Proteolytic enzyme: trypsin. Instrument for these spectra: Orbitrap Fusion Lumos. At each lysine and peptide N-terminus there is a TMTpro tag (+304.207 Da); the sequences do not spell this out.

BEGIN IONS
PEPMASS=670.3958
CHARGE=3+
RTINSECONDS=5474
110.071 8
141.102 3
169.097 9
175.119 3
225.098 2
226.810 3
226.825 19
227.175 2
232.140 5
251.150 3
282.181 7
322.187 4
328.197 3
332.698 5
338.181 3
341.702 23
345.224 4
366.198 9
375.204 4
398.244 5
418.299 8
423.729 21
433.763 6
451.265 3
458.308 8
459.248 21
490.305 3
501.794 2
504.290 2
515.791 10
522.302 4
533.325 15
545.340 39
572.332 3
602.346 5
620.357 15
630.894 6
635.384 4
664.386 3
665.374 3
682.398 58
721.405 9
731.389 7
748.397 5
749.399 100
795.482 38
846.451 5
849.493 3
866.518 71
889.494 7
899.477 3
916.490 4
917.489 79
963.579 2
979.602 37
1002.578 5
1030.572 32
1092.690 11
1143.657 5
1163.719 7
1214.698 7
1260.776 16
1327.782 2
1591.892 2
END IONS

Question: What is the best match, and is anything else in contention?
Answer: LDSEPALIALHSLLGR 0.99

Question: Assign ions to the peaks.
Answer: 175.119 = y1, 232.140 = y2, 345.224 = y3, 458.308 = y4, 545.340 = y5, 682.398 = y6, 341.702 = y6^2, 795.482 = y7, 398.244 = y7^2, 866.518 = y8, 433.763 = y8^2, 979.602 = y9, 490.305 = y9^2, 1092.690 = y10, 1163.719 = y11, 1260.776 = y12, 630.894 = y12^2, 1591.892 = y15, 418.299 = b1, 533.325 = b2, 620.357 = b3, 749.399 = b4, 846.451 = b5, 917.489 = b6, 1030.572 = b7, 1143.657 = b8, 1214.698 = b9, 1327.782 = b10, 328.197 = y3-NH3, 665.374 = y6-NH3, 332.698 = y6-H2O^2, 849.493 = y8-NH3, 602.346 = b3-H2O, 731.389 = b4-H2O, 899.477 = b6-H2O, 721.405 = a4, 889.494 = a6, 1002.578 = a7, 664.386 = p-H2O^3, 141.102 = int(PA-CO), 169.097 = int(PA), 225.098 = int(HS), 227.175 = int(LI), 251.150 = int(LH), 282.181 = int(PAL), 322.187 = int(ALH), 338.181 = int(LHS), 451.265 = int(LHSL), 110.071 = Imm-H